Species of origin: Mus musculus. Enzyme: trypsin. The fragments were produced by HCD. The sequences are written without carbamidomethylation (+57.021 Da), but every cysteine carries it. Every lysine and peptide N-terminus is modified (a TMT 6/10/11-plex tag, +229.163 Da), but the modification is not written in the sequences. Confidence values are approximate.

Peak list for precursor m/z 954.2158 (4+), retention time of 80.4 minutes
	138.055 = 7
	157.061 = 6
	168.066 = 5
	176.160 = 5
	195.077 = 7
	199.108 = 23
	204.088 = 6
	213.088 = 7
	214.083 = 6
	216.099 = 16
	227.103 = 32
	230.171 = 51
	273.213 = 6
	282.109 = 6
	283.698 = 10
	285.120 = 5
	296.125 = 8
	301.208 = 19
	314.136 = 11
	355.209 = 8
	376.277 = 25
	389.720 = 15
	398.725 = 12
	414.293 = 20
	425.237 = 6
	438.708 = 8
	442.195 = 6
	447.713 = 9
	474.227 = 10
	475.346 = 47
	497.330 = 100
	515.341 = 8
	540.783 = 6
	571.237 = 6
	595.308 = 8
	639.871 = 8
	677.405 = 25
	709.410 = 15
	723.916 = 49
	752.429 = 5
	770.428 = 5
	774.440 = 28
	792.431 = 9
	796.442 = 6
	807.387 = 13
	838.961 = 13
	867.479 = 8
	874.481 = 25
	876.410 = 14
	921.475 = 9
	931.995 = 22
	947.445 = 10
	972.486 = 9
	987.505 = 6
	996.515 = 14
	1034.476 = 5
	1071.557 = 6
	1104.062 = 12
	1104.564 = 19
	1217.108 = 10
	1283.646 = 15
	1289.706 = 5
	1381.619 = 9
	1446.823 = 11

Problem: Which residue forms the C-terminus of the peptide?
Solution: Residue: lysine (K).

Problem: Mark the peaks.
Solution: 376.277 is y1 +K, 475.346 is y2 +V, 677.405 is y4 +SD, 792.431 is y5 +D, 921.475 is y6 +E, 639.871 is y7²⁺ +K, 1446.823 is y9 +PA, 723.916 is y9²⁺, 774.440 is y10²⁺ +T, 838.961 is y11²⁺ +E, 874.481 is y12²⁺ +A, 931.995 is y13²⁺ +D, 996.515 is y14²⁺ +E, 1104.062 is y16²⁺ +SQ, 1217.108 is y18²⁺ +PE, 301.208 is b1 +A, 414.293 is b2 +L, 595.308 is b3 +T(ph), 807.387 is b5 +PD, 1381.619 is b12, 987.505 is y14-H2O²⁺, 497.330 is b3-H3PO4, 709.410 is b5-H3PO4, 796.442 is b6-H3PO4, 876.410 is b6-H2O, 867.479 is b7-H3PO4, 947.445 is b7-H2O, 1034.476 is b8-H2O, 1283.646 is b12-H3PO4, 273.213 is a1, 199.108 is int. TP, 213.088 is int. PD, 216.099 is int. SQ, 227.103 is int. PE, 296.125 is int. PES-H2O, 314.136 is int. PES, 442.195 is int. PESQ, 571.237 is int. PESQE, 770.428 is int. PAKED, 230.171 is intact tag, 1104.564 is y16²⁺+i

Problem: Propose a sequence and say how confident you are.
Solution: ALT(ph)PDSASSGANPESQEDAETPAKEDSDVK [very strong, 99%]

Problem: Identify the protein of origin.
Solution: Pleckstrin homology domain-containing family O member 2 (Plekho2, Q8K124), residues 231 to 260.

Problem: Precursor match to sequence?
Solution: Theory gives m/z 954.2094; the error is then +6.7 ppm.

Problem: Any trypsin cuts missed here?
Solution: Number missed: 1, directly after K24.